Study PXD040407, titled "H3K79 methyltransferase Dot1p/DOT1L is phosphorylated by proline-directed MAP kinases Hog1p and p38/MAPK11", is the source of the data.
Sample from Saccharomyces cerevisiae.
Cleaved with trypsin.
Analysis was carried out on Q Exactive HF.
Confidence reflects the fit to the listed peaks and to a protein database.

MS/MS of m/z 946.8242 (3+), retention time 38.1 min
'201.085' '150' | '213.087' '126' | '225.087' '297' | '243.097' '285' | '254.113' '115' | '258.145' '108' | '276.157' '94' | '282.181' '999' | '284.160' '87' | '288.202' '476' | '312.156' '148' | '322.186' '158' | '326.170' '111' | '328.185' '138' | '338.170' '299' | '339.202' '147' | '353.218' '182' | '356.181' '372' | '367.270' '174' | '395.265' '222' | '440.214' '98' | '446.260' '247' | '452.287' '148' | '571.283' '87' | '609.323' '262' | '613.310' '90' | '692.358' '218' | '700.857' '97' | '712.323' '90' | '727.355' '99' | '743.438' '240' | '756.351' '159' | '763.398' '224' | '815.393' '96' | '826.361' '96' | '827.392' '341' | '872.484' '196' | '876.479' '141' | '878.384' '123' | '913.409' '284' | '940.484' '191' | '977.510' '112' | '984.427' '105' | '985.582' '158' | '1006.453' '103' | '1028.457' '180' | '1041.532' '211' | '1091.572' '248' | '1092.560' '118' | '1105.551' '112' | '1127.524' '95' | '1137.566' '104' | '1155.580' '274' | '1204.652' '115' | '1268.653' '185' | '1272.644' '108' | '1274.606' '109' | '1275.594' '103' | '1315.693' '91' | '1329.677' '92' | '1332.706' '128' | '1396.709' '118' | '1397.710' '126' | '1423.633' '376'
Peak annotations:
y2: 276.157
y4: 446.260
y5: 609.323
y6: 756.351
y7: 827.392
y8: 940.484
y9: 1041.532
y10: 1155.580
y11: 1268.653
y12: 1396.709
y20^2: 1137.566
b4: 339.202
b5: 452.287
b13: 1329.677
y2-H2O: 258.145
y6-CH4SO: 692.358
y7-CH4SO: 763.398
y8-CH4SO: 876.479
y10-CH4SO: 1091.572
y11-CH4SO: 1204.652
y20-CH4SO^2: 1105.551
PAL internal: 282.181
PALI internal: 395.265
y12 iso1: 1397.710
ID: AVPALISGEM[Oxidation]KDTIQLNTLAM[Oxidation]YGLEK
ID confidence: 99%
Theoretical neutral mass: 2837.4555 Da
Precursor mass error: -1.7 ppm
Precursor neutral mass: 2837.451 Da
Order not fixed by the main ion series: A1-A4, S7-T13, G23-L24, E25-K26